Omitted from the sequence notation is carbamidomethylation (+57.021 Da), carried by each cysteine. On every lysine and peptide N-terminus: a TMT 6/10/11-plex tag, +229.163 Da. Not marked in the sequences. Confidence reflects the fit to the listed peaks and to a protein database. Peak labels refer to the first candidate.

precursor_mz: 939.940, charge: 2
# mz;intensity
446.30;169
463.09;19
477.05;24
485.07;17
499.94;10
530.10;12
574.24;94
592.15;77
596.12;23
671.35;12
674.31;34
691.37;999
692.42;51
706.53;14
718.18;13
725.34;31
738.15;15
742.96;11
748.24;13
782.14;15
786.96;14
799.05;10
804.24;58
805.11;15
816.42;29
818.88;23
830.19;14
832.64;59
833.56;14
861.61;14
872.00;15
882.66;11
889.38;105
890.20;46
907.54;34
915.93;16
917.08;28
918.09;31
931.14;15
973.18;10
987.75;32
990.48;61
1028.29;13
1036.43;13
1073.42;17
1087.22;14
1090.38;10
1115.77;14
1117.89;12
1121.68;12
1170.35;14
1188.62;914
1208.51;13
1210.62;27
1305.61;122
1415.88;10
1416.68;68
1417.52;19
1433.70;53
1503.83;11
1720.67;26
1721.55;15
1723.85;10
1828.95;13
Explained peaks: [(990.48, "y10"), (1305.61, "y13"), (1433.70, "y14"), (446.30, "b2"), (574.24, "b3"), (889.38, "b6"), (1210.62, "b9"), (1416.68, "y14-NH3"), (890.20, "b6 M+1"), (1417.52, "y14-NH3 M+1")]
Proposed peptides:
  TDQPSMPSDPSVNGPV plus a sodium ion in place of a proton (+21.982 Da), site not determined - 90%
Observed mass: 1877.865 Da

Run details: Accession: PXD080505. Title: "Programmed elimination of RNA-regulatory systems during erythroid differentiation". Species listed for the study: Homo sapiens and Mus musculus. Protease: trypsin. The fragmentation method was CID. Fragment m/z values are accurate only to about 0.5.